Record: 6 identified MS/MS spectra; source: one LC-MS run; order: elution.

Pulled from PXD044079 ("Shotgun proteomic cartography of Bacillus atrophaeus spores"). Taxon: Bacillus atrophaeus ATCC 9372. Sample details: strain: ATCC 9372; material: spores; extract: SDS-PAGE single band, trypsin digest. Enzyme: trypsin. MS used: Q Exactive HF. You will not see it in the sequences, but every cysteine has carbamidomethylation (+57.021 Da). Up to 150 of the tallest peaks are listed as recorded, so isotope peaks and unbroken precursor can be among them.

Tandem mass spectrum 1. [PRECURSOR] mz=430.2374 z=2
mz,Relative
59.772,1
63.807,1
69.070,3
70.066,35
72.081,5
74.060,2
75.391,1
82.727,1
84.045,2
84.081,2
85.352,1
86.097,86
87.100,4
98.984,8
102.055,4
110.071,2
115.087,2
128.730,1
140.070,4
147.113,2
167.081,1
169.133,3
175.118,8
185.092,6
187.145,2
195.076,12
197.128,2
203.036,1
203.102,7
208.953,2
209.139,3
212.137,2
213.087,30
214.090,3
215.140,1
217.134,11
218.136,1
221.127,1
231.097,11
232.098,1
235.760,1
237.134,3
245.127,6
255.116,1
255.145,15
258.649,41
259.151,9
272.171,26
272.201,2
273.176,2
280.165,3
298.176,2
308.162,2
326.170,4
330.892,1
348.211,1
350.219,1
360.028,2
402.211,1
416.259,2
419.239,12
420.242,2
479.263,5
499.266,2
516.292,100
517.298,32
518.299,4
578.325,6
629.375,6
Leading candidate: ETIPFPR 99%
Mods: none | Chemical formula: C40H62N10O11 | Theoretical neutral mass: 858.4600 Da | Measured neutral mass: 858.460 Da
Ion assignments:
y1	175.118
y2	272.171
y3	419.239
y4	516.292
y4(2+)	258.649
y5	629.375
b2	231.097
y2-NH3	255.145
y3-NH3	402.211
y4-NH3	499.266
b2-H2O	213.087
b3-H2O	326.170
a1	102.055
a2	203.102
TI-CO internal	187.145
TI-H2O internal	197.128
TI internal	215.140
PF-CO internal	217.134
PF internal	245.127
imm P	70.066
imm T	74.060
imm E-H2O	84.045
imm L/I	86.097
imm L/I iso1	87.100
b2-H2O iso1	214.090
PF-CO internal iso1	218.136
b2 iso1	232.098
y4(2+) iso1	259.151
y2 iso1	273.176
y3 iso1	420.242
y4 iso1	517.298
y4 iso2	518.299

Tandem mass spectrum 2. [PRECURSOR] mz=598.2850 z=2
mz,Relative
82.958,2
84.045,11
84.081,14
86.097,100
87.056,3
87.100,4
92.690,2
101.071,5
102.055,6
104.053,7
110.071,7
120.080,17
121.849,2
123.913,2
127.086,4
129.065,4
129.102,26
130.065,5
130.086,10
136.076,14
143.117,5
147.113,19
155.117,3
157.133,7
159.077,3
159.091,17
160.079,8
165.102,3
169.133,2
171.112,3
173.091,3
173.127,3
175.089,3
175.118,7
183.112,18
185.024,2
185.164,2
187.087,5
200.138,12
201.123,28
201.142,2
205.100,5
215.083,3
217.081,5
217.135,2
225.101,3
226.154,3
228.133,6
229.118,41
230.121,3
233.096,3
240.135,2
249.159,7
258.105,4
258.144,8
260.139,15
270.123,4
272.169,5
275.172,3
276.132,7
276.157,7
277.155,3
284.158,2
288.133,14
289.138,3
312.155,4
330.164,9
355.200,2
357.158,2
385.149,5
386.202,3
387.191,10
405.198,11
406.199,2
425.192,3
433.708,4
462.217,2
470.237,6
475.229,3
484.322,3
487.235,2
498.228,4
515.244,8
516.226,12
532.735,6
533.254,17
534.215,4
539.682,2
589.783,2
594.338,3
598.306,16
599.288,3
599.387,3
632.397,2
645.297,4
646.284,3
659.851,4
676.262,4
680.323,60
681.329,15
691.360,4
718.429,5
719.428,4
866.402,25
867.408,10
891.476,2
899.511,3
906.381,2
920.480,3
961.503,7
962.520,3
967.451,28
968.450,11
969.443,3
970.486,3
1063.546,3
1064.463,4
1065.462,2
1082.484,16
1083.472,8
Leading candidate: LDTWFQEEK 99%
Mods: none | Chemical formula: C55H78N12O18 | Theoretical neutral mass: 1194.5557 Da | Measured neutral mass: 1194.555 Da
Ion assignments:
y1	147.113
y2	276.157
y3	405.198
y4	533.254
y5	680.323
y6	866.402
y6(2+)	433.708
y7	967.451
y8	1082.484
b2	229.118
b3	330.164
y1-H2O	129.102
y1-NH3	130.086
y2-H2O	258.144
y3-H2O	387.191
y4-H2O	515.244
y4-NH3	516.226
y6-NH3(2+)	425.192
y7-H2O(2+)	475.229
y8-H2O	1064.463
y8-H2O(2+)	532.735
b3-H2O	312.155
b5-H2O	645.297
a2	201.123
DT internal	217.081
TW-CO internal	260.139
TW-H2O internal	270.123
FQ internal	276.132
TW internal	288.133
FQEE internal	534.215
imm E-H2O	84.045
imm K-NH3	84.081
imm L/I	86.097
imm Q	101.071
imm E	102.055
imm F	120.080
imm W	159.091
imm L/I iso1	87.100
b2 iso1	230.121
TW internal iso1	289.138
y3 iso1	406.199
y5 iso1	681.329
y6 iso1	867.408
y7 iso1	968.450
y8-H2O iso1	1065.462

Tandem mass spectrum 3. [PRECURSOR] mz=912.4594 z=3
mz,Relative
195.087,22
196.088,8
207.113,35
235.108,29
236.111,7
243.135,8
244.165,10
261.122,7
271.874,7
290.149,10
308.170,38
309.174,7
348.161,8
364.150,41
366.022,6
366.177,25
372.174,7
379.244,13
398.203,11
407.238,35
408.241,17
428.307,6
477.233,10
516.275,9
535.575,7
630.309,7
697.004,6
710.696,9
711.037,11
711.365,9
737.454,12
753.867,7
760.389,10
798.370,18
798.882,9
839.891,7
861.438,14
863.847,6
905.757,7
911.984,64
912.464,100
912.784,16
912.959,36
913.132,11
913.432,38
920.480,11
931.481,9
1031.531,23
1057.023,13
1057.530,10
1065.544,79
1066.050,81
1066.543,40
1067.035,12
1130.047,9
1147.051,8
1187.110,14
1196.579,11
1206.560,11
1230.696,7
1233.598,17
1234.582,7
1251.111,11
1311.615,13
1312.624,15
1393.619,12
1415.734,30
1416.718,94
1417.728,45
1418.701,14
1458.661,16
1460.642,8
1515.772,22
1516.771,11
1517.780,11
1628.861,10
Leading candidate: SFELEPGDKLLLCSDGLTNKVEDR 90%
Mods: only the fixed ones | Chemical formula: C117H191N31O42S | Theoretical neutral mass: 2734.3484 Da | Measured neutral mass: 2734.356 Da
Ion assignments:
y2	290.149
y6	760.389
y7	861.438
y9	1031.531
y9(2+)	516.275
y11	1233.598
y12	1393.619
y13(2+)	753.867
y19(2+)	1065.544
y20(2+)	1130.047
y22(2+)	1251.111
b2	235.108
b3	364.150
b4	477.233
y19-NH3(2+)	1057.023
a2	207.113
ELE internal	372.174
PGDK internal	398.203
b2 iso1	236.111
y19-NH3(2+) iso1	1057.530
y19(2+) iso1	1066.050
y19(2+) iso2	1066.543

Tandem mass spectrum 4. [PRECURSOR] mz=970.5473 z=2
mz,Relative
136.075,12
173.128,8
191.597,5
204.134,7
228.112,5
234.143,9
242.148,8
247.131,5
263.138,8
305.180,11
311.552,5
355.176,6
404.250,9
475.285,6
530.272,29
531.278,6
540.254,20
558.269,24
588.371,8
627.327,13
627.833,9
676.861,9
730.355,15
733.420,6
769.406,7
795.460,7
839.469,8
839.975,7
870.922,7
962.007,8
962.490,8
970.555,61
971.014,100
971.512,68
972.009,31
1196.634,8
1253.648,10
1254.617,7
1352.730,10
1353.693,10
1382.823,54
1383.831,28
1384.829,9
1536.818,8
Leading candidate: YVASHPSIEVLGVIAVASK 99%
Mods: none | Chemical formula: C89H146N22O26 | Theoretical neutral mass: 1939.0779 Da | Measured neutral mass: 1939.080 Da
Ion assignments:
y2	234.143
y3	305.180
y4	404.250
y5	475.285
y6	588.371
y14	1382.823
y17(2+)	839.469
b2	263.138
b5	558.269
b11	1196.634
b12	1253.648
b12(2+)	627.327
b13	1352.730
b13(2+)	676.861
b15	1536.818
y16-NH3(2+)	795.460
b5-H2O	540.254
a5	530.272
AVA internal	242.148
imm Y	136.075
a5 iso1	531.278
b12(2+) iso1	627.833
y17(2+) iso1	839.975
y14 iso1	1383.831
y14 iso2	1384.829

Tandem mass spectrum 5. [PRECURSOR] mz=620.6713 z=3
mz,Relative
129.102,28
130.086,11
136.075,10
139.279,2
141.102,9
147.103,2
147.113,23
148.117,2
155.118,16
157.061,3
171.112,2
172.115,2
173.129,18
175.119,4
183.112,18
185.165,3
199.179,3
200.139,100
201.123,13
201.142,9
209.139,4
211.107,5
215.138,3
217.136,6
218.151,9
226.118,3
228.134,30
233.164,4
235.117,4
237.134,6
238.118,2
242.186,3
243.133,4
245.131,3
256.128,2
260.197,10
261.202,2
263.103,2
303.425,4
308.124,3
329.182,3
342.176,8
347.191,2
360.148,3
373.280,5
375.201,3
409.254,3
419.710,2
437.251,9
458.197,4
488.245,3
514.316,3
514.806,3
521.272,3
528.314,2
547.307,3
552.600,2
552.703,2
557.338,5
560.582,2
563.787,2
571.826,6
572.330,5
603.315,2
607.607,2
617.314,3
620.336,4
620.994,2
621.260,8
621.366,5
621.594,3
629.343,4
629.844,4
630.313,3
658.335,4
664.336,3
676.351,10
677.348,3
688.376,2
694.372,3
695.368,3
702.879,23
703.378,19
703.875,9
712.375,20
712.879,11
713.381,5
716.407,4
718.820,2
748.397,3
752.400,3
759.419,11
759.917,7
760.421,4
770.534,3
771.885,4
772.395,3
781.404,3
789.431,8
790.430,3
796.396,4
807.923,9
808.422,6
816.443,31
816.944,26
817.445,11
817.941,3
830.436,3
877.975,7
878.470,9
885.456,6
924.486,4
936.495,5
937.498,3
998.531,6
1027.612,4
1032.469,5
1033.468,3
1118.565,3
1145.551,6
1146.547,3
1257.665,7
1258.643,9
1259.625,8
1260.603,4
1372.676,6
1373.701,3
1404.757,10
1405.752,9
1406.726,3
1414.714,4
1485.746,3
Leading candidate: SLVHPFDKFLETVEAK 99%
Mods: none | Chemical formula: C87H134N20O25 | Theoretical neutral mass: 1858.9829 Da | Measured neutral mass: 1858.992 Da
Ion assignments:
y1	147.113
y2	218.151
y3	347.191
y5	547.307
y6	676.351
y7	789.431
y8	936.495
y12(2+)	712.375
y14(2+)	830.436
b2	201.123
b4	437.251
b7	796.396
b8	924.486
b12	1414.714
y1-H2O	129.102
y1-NH3	130.086
y2-H2O	200.139
y3-H2O	329.182
y6-H2O	658.335
y12-NH3	1406.726
y13-H2O(2+)	771.885
y15-H2O(2+)	877.975
y15-NH3(2+)	878.470
b2-H2O	183.112
b13-H2O(2+)	748.397
a2	173.129
a4	409.254
PFDK internal	488.245
y1 iso1	148.117
y2-H2O iso1	201.142
y12(2+) iso1	712.879
y12(2+) iso2	713.381
y7 iso1	790.430
y8 iso1	937.498

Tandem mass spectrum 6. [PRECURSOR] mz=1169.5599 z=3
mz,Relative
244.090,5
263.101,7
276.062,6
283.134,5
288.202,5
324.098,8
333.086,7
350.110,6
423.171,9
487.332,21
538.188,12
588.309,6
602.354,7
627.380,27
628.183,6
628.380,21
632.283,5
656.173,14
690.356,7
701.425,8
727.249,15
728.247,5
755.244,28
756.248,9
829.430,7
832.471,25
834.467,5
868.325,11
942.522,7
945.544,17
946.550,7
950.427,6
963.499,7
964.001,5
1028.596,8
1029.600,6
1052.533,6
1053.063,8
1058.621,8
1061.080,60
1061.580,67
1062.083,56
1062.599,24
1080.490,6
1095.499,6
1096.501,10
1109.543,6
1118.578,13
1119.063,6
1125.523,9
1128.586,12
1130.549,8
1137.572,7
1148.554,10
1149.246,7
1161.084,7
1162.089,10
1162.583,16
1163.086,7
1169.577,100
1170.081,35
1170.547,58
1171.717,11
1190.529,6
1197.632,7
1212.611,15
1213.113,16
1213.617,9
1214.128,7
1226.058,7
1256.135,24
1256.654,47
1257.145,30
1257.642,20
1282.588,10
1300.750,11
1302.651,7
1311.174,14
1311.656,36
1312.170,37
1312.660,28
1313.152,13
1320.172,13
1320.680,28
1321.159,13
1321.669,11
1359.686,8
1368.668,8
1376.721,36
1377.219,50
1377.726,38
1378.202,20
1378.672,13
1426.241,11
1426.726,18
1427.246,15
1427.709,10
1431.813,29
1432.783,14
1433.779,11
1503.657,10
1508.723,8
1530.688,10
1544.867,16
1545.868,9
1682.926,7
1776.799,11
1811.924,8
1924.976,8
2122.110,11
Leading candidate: GCDCYVIQSTSDPVNEHIMELLIMVDALKR 98%
Mods: only the fixed ones | Chemical formula: C149H244N40O49S4 | Theoretical neutral mass: 3505.6714 Da | Measured neutral mass: 3505.658 Da
Ion assignments:
y4	487.332
y5	602.354
y6	701.425
y7	832.471
y8	945.544
y9	1058.621
y10	1171.717
y11	1300.750
y12	1431.813
y13	1544.867
y18(2+)	1061.080
y19(2+)	1118.578
y20(2+)	1162.089
y21(2+)	1212.611
y22(2+)	1256.135
y23(2+)	1320.172
y24(2+)	1376.721
y25(2+)	1426.241
b3	333.086
b5	656.173
b6	755.244
b7	868.325
y23-H2O(2+)	1311.174
y23-NH3(2+)	1311.656
a5	628.183
a6	727.249
NE internal	244.090
CD internal	276.062
CY internal	324.098
DCYV internal	538.188
a6 iso1	728.247
b6 iso1	756.248
y8 iso1	946.550
y18(2+) iso1	1061.580
y18(2+) iso2	1062.083
y20(2+) iso1	1162.583
y20(2+) iso2	1163.086
y21(2+) iso1	1213.113
y21(2+) iso2	1213.617
y21(2+) iso3	1214.128
y23(2+) iso1	1320.680
y24(2+) iso1	1377.219
y24(2+) iso2	1377.726
y13 iso1	1545.868